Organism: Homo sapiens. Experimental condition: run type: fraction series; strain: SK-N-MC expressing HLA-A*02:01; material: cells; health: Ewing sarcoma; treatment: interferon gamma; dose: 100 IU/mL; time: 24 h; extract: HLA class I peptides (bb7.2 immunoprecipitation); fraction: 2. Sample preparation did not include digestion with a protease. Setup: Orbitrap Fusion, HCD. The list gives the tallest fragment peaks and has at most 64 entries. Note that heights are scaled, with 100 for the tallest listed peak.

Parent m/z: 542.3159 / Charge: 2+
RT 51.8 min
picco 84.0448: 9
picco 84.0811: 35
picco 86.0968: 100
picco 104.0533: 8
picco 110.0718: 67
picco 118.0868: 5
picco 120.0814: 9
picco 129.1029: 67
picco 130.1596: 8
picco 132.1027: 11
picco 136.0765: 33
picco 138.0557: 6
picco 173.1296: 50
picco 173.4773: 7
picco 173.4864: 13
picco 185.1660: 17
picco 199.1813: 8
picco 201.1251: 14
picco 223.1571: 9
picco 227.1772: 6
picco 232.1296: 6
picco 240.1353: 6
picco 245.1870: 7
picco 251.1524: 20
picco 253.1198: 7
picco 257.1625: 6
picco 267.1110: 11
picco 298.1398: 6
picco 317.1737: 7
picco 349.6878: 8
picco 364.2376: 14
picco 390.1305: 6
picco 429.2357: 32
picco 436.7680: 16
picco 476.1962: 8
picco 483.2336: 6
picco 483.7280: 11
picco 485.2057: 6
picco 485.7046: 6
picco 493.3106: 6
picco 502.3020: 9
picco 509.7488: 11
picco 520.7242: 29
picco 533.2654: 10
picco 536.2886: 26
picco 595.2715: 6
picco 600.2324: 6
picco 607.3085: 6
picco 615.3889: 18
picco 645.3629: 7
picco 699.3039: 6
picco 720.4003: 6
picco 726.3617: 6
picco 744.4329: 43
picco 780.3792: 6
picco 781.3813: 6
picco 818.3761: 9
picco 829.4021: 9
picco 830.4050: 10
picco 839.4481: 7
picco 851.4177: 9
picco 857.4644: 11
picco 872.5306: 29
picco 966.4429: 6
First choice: ILHESKMLL (prob. 0.75)
Neutral mass: 1082.617 Da
Peaks accounted for:
132.1027  y1
245.1870  y2
720.4003  y6
857.4644  y7
429.2357  y7(2+)
227.1772  b2
364.2376  b3
839.4481  b7
199.1813  a2
84.0448  immonium E-H2O
84.0811  immonium K-NH3
86.0968  immonium L/I
104.0533  immonium M
110.0718  immonium H